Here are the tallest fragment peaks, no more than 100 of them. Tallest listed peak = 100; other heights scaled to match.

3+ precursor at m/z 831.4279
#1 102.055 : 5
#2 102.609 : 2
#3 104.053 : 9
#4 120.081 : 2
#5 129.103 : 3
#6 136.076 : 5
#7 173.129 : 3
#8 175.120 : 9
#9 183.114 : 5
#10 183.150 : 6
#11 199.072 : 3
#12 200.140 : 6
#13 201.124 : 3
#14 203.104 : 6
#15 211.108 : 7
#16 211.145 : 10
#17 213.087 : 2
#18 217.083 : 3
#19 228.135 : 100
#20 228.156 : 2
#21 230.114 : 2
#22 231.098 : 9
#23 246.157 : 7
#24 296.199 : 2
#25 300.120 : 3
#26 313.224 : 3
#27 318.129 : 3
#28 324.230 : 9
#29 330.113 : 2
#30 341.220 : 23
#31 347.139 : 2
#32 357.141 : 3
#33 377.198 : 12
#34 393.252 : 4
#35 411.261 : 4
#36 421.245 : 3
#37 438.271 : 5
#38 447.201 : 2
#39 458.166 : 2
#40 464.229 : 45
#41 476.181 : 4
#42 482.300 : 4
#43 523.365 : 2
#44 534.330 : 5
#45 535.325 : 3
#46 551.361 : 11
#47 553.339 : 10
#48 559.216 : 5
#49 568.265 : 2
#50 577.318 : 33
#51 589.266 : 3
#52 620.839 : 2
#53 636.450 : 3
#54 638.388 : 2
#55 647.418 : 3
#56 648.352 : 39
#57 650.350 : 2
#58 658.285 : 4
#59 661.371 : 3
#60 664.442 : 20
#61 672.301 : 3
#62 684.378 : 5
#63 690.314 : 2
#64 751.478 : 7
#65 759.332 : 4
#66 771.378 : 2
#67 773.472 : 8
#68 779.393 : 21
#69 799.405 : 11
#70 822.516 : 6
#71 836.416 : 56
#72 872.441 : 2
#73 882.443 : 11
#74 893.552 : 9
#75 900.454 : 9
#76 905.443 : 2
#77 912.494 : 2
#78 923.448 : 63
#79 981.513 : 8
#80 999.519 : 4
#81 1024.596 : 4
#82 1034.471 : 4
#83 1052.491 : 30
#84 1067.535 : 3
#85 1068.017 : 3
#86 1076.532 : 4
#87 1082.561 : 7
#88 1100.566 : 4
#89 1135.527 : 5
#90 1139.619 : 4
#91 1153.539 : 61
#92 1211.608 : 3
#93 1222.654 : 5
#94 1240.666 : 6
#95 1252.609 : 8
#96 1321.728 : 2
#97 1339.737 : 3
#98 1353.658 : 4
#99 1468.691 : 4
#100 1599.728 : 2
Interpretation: LNIPLLSAAMDTVTESGMAISMAR (almost certain)
Formula: C105H182N28O35S3; Theoretical neutral mass: 2491.2485 Da; Error: +5.4 ppm; Bonds covered: 22 of 23; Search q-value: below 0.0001; Organism: Nitratidesulfovibrio vulgaris; Neutral mass: 2491.262 Da; Residues whose order the peaks leave open: L1-N2
Matched peaks:
- 102.055: immonium E
- 104.053: immonium M
- 173.129: internal-LS-CO
- 175.120: y1
- 183.114: internal-LS-H2O
- 183.150: internal-IP-CO
- 199.072: internal-DT-H2O
- 200.140: a2
- 201.124: internal-LS
- 203.104: internal-TE-CO
- 211.108: b2-NH3
- 211.145: internal-IP
- 213.087: internal-TE-H2O
- 217.083: internal-DT
- 228.135: b2
- 230.114: internal-SAA
- 231.098: internal-TE
- 246.157: y2
- 300.120: internal-TES-H2O
- 313.224: a3
- 318.129: internal-TES
- 324.230: internal-IPL
- 341.220: b3
- 347.139: internal-SGMA
- 377.198: y3
- 411.261: internal-PLLS
- 421.245: b4-NH3
- 438.271: b4
- 447.201: y4-NH3
- 464.229: y4
- 482.300: internal-PLLSA
- 523.365: a5
- 534.330: b5-NH3
- 551.361: b5
- 553.339: internal-PLLSAA
- 568.265: y11-H2O++
- 577.318: y5
- 636.450: a6
- 647.418: b6-NH3
- 648.352: y6
- 664.442: b6
- 751.478: b7
- 779.393: y7
- 822.516: b8
- 836.416: y8
- 893.552: b9
- 905.443: y9-H2O
- 923.448: y9
- 1024.596: b10
- 1052.491: y10
- 1067.535: y21-H2O++
- 1068.017: y21-NH3++
- 1076.532: y21++
- 1135.527: y11-H2O
- 1139.619: b11
- 1153.539: y11
- 1222.654: b12-H2O
- 1240.666: b12
- 1252.609: y12
- 1321.728: b13-H2O
- 1339.737: b13
- 1353.658: y13
- 1468.691: y14
- 1599.728: y15

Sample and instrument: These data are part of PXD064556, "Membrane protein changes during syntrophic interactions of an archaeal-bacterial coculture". Species listed for the study: Nitratidesulfovibrio vulgaris str. Hildenborough and Methanococcus maripaludis S2. The study examines how membrane proteins change when the methanogenic archaeon Methanococcus maripaludis grows in syntrophic coculture with the bacterium Desulfovibrio vulgaris. Monocultures of each partner and cocultures were grown anaerobically in CCMA medium to stationary phase, in 5 biological replicates each, and analysed by label-free proteomics. The sample: material: whole cells; medium: CCMA medium, anaerobic, 37 °C; time: stationary phase. The digestion used trypsin. Which instrument and fragmentation? Orbitrap Exploris 480 and HCD.